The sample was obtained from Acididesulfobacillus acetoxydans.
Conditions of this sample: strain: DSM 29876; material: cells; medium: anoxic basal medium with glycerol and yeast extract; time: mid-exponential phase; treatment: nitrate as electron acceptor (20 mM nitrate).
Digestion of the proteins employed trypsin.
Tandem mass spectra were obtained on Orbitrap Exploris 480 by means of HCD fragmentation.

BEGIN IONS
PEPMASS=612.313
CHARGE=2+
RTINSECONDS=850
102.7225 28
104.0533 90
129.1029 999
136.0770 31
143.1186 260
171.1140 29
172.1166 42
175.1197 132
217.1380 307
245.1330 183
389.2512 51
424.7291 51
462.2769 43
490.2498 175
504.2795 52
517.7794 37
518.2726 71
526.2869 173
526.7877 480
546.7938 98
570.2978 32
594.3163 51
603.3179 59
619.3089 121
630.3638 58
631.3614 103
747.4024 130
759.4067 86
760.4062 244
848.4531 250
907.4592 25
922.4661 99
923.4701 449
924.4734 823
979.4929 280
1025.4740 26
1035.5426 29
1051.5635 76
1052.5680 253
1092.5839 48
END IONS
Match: MLMTKDDLTR
Posterior probability: 0.99
Formula: C50H90N14O17S2; Explained intensity: 30%; Backbone bonds with an ion: 8 of 9; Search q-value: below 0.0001; Source protein: Cytosolic protein (DEACI_0978, A0A8S0W9E1); Location: 1-10; Protein's organism: Acididesulfobacillus acetoxydans; Observed mass: 1222.611 Da; Order taken from the database: L8-T9
Assignments:
104.05 immonium M
175.12 y(1)
217.14 a(2)
245.13 b(2)
389.25 y(3)
424.73 y(7)(2+)
490.25 y(8)(2+)
504.28 y(4)
546.79 y(9)(2+)
619.31 y(5)
747.40 y(6)
848.45 y(7)
979.49 y(8)
1092.58 y(9)
Looks chimeric with: GIKYENEVIR (2+, m/z 610.84): b(2) 171.11, b(4) 462.28, y(5) 630.36, y(6) 759.41, y(7) 922.47